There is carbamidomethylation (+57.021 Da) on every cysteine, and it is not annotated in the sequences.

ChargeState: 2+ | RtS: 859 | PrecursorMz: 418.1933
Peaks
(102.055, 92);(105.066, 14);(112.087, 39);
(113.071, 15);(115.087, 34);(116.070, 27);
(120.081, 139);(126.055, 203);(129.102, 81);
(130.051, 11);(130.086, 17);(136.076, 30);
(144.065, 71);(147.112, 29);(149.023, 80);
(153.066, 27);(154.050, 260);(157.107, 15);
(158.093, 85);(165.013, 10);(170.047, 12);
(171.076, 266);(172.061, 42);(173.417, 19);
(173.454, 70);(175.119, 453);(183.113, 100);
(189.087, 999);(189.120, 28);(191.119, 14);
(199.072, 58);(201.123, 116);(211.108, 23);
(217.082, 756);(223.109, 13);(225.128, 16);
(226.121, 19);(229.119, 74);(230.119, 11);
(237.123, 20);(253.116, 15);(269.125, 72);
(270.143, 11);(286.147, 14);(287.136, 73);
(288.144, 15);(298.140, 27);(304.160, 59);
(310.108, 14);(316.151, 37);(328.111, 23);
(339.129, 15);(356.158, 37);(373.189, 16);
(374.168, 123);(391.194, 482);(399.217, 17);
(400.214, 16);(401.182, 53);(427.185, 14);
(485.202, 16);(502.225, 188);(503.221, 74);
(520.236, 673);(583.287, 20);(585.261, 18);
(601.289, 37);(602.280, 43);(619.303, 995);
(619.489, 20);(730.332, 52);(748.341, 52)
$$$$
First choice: SEVESER 0.99
Modifications: none
Chemical formula: C32H54N10O16
Monoisotopic mass: 834.3719 Da
Intensity explained: 72%
Protein: Peptide chain release factor 1 (prfA, Q8R5W0)
Organism: Fusobacterium nucleatum
Measured neutral mass: 834.372 Da
Order not shown by the fragments: none
What each peak is: 175.119: y1 +R, 304.160: y2 +E, 391.194: y3 +S, 520.236: y4 +E, 619.303: y5 +V, 748.341: y6 +E, 217.082: b2 +SE, 316.151: b3 +V, 157.107: y1-H2O, 158.093: y1-NH3, 286.147: y2-H2O, 287.136: y2-NH3, 374.168: y3-NH3, 502.225: y4-H2O, 601.289: y5-H2O, 602.280: y5-NH3, 730.332: y6-H2O, 199.072: b2-H2O, 298.140: b3-H2O, 427.185: b4-H2O, 189.087: a2, 201.123: int EV-CO, 211.108: int EV-H2O, 229.119: int EV, 102.055: imm(E), 112.087: imm(R-NH3)

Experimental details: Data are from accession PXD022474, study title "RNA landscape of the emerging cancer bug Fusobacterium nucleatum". The sample was taken from Fusobacterium nucleatum subsp. nucleatum ATCC 23726. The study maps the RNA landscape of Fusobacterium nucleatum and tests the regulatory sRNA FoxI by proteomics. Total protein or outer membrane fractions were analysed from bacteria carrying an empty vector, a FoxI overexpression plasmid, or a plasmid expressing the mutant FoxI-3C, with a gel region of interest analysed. Conditions of this sample: strain: ATCC 23726. Protease for the digest: trypsin. Mass spectrometer: Orbitrap Fusion. Fragmentation method: HCD.